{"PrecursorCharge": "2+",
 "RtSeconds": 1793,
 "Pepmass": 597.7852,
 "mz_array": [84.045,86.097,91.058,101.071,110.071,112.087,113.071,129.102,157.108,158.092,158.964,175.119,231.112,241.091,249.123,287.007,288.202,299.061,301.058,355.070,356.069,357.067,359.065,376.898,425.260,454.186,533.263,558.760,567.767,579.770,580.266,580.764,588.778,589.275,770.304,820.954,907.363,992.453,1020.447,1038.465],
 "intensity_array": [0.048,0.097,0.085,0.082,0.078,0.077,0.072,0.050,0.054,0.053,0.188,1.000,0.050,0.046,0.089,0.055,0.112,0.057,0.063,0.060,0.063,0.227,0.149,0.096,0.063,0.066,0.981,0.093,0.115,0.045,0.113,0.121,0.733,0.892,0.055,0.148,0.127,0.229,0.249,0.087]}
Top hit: no confident match

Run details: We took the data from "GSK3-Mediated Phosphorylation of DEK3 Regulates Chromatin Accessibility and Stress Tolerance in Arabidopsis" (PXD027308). Organism of origin: Arabidopsis thaliana. Proteins were proteolysed with trypsin. Which instrument and fragmentation? Q Exactive and HCD.